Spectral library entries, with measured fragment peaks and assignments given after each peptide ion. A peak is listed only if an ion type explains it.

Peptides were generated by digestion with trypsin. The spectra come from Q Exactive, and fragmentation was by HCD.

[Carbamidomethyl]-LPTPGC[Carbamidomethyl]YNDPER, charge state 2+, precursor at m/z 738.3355
102.055 / 8 (imm E)
136.076 / 18 (imm Y)
143.118 / 94 (a1)
171.112 / 14 (b1)
175.119 / 37 (y1)
240.170 / 11 (a2)
268.165 / 28 (b2)
287.135 / 8 (y2-NH3)
341.218 / 9 (a3)
369.215 / 13 (b3)
401.214 / 74 (y3)
554.229 / 99 (y9^2+)
595.747 / 7 (y10-H2O^2+)
604.750 / 10 (y10^2+)
630.284 / 4 (y5)
653.278 / 33 (y11^2+)
793.346 / 8 (y6)
1010.396 / 9 (y8)
1107.451 / 100 (y9)
1208.502 / 27 (y10)
1305.548 / 37 (y11)
Confidence: strong

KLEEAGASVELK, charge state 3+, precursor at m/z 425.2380
102.055 / 28 (imm E)
129.102 / 100 (y1-H2O)
130.086 / 21 (y1-NH3)
147.113 / 45 (y1)
242.186 / 11 (b2)
260.197 / 32 (y2)
288.172 / 8 (y5^2+)
316.151 / 15 (internal SVE)
371.228 / 40 (b3)
389.238 / 23 (y3)
482.261 / 10 (b4-H2O)
488.309 / 25 (y4)
500.272 / 36 (b4)
571.305 / 13 (b5)
575.340 / 63 (y5)
610.319 / 10 (b6-H2O)
628.328 / 37 (b6)
646.380 / 14 (y6)
685.390 / 9 (y7-H2O)
703.396 / 23 (y7)
Confidence: very strong

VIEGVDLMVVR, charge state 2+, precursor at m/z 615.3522
86.097 / 65 (imm L/I)
102.055 / 6 (imm E)
175.119 / 12 (y1)
185.165 / 100 (a2)
187.071 / 3 (internal EG)
201.124 / 3 (internal DL-CO)
213.159 / 38 (b2)
215.139 / 13 (internal IE-CO)
229.118 / 2 (internal DL)
243.134 / 7 (internal IE)
268.129 / 1 (internal EGV-H2O)
274.186 / 5 (y2)
286.140 / 3 (internal EGV)
300.156 / 4 (internal IEG)
342.204 / 4 (b3)
371.228 / 3 (a4)
373.255 / 8 (y3)
385.207 / 2 (internal GVDL)
399.223 / 4 (b4)
504.297 / 11 (y4)
617.380 / 15 (y5)
715.382 / 2 (y6-NH3)
726.398 / 3 (b7)
732.405 / 29 (y6)
831.475 / 7 (y7)
888.496 / 38 (y8)
999.527 / 7 (y9-H2O)
1017.537 / 73 (y9)
1130.619 / 3 (y10)
Confidence: very strong